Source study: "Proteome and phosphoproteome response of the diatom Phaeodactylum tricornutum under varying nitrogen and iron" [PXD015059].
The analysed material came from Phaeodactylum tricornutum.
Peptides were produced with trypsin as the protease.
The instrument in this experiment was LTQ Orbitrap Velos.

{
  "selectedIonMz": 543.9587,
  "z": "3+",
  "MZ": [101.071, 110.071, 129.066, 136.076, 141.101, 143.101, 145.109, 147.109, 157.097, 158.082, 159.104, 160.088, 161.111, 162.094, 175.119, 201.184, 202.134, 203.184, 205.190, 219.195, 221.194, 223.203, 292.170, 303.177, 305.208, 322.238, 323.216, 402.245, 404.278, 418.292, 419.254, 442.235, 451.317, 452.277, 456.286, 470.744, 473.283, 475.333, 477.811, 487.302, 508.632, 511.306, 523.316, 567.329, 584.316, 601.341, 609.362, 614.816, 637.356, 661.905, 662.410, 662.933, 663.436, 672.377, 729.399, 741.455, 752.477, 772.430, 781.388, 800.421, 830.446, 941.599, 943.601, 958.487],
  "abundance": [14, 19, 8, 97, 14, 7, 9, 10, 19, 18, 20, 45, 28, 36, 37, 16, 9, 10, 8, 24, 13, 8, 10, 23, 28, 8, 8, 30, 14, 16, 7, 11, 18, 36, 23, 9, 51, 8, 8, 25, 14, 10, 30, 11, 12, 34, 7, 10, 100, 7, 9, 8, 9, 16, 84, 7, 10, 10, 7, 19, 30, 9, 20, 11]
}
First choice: [iTRAQ8plex]-FANYTGAQAVAGR, 0.99
Molecular formula: C65[13C]7H112N21[15N]O21 | Monoisotopic mass: 1628.8578 Da | Error: -2.1 ppm | Explained intensity: 50% | Bond coverage: 11 of 12 | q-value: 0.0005 | Source protein: 40S ribosomal protein SA (PTTT1_LOCUS25062, A0A8J9T479) | Location: 93-105 | Organism: Phaeodactylum tricornutum | Measured neutral mass: 1628.854 Da | Order taken from the database: A11-G12
Annotated peaks: [(101.071, "immonium Q"), (129.066, "int GA"), (136.076, "immonium Y"), (175.119, "y1"), (303.177, "y3"), (402.245, "y4"), (452.277, "b1"), (473.283, "y5"), (523.316, "b2"), (584.316, "y6-NH3"), (601.341, "y6"), (609.362, "a3"), (637.356, "b3"), (672.377, "y7"), (729.399, "y8"), (772.430, "a4"), (800.421, "b4"), (830.446, "y9"), (958.487, "b6")]